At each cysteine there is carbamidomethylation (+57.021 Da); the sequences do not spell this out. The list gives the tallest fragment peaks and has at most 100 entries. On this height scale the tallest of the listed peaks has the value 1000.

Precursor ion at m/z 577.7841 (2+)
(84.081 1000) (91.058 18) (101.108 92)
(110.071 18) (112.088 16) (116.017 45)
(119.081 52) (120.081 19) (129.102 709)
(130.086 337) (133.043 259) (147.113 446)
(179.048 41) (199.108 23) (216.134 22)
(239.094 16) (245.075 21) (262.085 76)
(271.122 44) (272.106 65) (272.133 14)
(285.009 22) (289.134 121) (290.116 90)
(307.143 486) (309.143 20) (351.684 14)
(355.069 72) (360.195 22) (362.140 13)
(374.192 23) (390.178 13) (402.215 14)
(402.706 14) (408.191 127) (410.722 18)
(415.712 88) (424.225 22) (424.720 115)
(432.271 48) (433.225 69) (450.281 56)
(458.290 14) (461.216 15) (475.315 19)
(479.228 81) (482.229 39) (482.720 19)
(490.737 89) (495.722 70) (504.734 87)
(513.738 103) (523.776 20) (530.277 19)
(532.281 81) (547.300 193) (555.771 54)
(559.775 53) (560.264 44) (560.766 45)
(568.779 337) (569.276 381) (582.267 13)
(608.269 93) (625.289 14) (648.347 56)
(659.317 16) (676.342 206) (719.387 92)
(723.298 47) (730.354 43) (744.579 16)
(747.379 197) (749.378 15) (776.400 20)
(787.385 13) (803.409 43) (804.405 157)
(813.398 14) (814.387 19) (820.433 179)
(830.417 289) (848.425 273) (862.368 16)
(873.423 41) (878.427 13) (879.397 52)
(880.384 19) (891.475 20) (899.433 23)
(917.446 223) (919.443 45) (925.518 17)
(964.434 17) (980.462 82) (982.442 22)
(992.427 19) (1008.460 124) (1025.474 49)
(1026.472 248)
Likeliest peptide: KFRDEATCK
How sure: 99%
PTMs: only the fixed ones | Calculated monoisotopic mass: 1153.5550 Da | Error: -1.2 ppm | Taxon: Homo sapiens | Neutral mass: 1153.554 Da | Residues whose order the peaks leave open: none
Fragment matches: 84.081 -> immonium K-17; 101.108 -> a1; 112.088 -> immonium R-17; 120.081 -> immonium F; 129.102 -> y1-18; 130.086 -> y1-17; 133.043 -> immonium C(cam); 147.113 -> y1; 245.075 -> int(DE); 262.085 -> int(TC); 272.133 -> int(RD); 289.134 -> y2-18; 290.116 -> y2-17; 307.143 -> y2; 374.192 -> b6^2; 390.178 -> y3-18; 408.191 -> y3; 415.712 -> b7-18^2; 424.720 -> b7^2; 432.271 -> b3; 461.216 -> y4-18; 479.228 -> y4; 495.722 -> b8-18^2; 504.734 -> b8^2; 513.738 -> y8^2; 530.277 -> b4-17; 547.300 -> b4; 568.779 -> prec-18^2; 569.276 -> prec-17^2; 608.269 -> y5; 648.347 -> a5; 659.317 -> b5-17; 676.342 -> b5; 719.387 -> a6; 723.298 -> y6; 730.354 -> b6-17; 747.379 -> b6; 820.433 -> a7; 830.417 -> b7-18; 848.425 -> b7; 862.368 -> y7-17; 879.397 -> y7; 980.462 -> a8; 1008.460 -> b8; 1026.472 -> y8

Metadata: The sample originates from Homo sapiens. Sample details: material: cells; genotype: EGFR S1039A; treatment: EGF; extract: EGFR immunoprecipitate; method: AP-MS, Q Exactive. Digestion: trypsin. Fragmentation by HCD.